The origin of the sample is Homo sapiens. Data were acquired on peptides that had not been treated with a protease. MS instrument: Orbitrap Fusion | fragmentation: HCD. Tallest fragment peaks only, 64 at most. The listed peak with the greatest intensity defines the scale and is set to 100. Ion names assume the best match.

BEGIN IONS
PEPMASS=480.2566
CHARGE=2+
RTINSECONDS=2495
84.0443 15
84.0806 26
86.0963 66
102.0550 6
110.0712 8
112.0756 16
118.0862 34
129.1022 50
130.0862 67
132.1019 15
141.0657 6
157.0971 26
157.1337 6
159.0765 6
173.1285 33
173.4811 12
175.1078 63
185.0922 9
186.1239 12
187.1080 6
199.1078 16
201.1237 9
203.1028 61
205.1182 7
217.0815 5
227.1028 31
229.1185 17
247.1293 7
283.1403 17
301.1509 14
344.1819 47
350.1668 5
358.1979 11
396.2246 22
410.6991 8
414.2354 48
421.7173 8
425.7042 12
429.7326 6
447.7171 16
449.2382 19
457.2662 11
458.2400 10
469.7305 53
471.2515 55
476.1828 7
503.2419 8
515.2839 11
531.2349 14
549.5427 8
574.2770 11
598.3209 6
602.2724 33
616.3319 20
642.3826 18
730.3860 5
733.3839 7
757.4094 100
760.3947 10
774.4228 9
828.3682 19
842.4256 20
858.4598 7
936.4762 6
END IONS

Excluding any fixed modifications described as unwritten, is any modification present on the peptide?
No modification to report.

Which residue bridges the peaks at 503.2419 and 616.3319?
Observed 113.0900, residue mass 113.0841, matched to leucine or isoleucine (L/I).

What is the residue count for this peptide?
9 amino acid residues.

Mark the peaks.
84.0443: imm E-H2O; 84.0806: imm K-NH3; 86.0963: imm L/I; 102.0550: imm E; 118.0862: y1; 175.1078: a2; 185.0922: b2-H2O; 186.1239: internal-GK; 199.1078: internal-PE-CO; 203.1028: b2; 217.0815: internal-TD; 227.1028: internal-PE; 229.1185: y2-H2O; 247.1293: y2; 301.1509: internal-DGK; 344.1819: y3; 414.2354: internal-DGKL; 421.7173: b8++; 429.7326: y8++; 457.2662: y4; 471.2515: prec-H2O++; 503.2419: b5; 598.3209: b6-H2O; 616.3319: b6; 642.3826: y6; 757.4094: y7; 842.4256: b8; 858.4598: y8

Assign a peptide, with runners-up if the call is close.
TTDGKLPEV, 0.99
Likely interfering peptide: RMGGEAPEL/2 at m/z 480.23, with 132.1019: y1; 358.1979: y3; 531.2349: b5; 602.2724: b6; 828.3682: b8